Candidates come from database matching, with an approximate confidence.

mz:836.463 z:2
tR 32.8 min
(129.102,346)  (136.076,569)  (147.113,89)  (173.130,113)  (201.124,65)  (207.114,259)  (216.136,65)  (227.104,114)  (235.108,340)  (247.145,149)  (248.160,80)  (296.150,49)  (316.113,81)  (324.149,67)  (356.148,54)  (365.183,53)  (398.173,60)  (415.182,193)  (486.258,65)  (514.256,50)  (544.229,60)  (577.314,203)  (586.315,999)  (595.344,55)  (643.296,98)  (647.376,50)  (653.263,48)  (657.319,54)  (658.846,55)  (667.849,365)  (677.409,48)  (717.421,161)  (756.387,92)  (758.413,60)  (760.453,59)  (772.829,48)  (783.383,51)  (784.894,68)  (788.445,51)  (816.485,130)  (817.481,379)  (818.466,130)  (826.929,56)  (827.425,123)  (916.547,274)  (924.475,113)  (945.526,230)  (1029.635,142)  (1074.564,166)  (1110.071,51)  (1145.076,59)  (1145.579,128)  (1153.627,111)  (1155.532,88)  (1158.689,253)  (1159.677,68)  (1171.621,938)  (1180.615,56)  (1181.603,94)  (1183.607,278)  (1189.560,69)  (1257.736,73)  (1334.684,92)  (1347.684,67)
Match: VGEEVEIVGIK(cam)DTVK
Confidence: 0.65
Other contenders: VGEEVEIVGIKD(cam)TVK (prob. 0.10)
The fragments leave the site open.
Neutral mass: 1670.911 Da
Fragment annotation, taking the likeliest candidate:
(129.102,346)[a2]  (136.076,569)[?]  (147.113,89)[y1]  (173.130,113)[?]  (201.124,65)[?]  (207.114,259)[?]  (216.136,65)[?]  (227.104,114)[?]  (235.108,340)[?]  (247.145,149)[?]  (248.160,80)[?]  (296.150,49)[?]  (316.113,81)[int(GEE)]  (324.149,67)[?]  (356.148,54)[?]  (365.183,53)[?]  (398.173,60)[?]  (415.182,193)[b4]  (486.258,65)[a5]  (514.256,50)[b5]  (544.229,60)[?]  (577.314,203)[?]  (586.315,999)[?]  (595.344,55)[?]  (643.296,98)[b6]  (647.376,50)[y5]  (653.263,48)[?]  (657.319,54)[?]  (658.846,55)[?]  (667.849,365)[?]  (677.409,48)[?]  (717.421,161)[?]  (756.387,92)[b7]  (758.413,60)[y13 2+]  (760.453,59)[y6]  (772.829,48)[?]  (783.383,51)[?]  (784.894,68)[?]  (788.445,51)[?]  (816.485,130)[?]  (817.481,379)[y7]  (818.466,130)[?]  (826.929,56)[?]  (827.425,123)[?]  (916.547,274)[y8]  (924.475,113)[?]  (945.526,230)[?]  (1029.635,142)[y9]  (1074.564,166)[?]  (1110.071,51)[?]  (1145.076,59)[?]  (1145.579,128)[?]  (1153.627,111)[?]  (1155.532,88)[?]  (1158.689,253)[y10]  (1159.677,68)[?]  (1171.621,938)[?]  (1180.615,56)[?]  (1181.603,94)[?]  (1183.607,278)[?]  (1189.560,69)[?]  (1257.736,73)[y11]  (1334.684,92)[?]  (1347.684,67)[?]

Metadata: Proteolysis was carried out with trypsin. The peptide ions were fragmented by HCD; the mass spectrometer was LTQ Orbitrap Elite.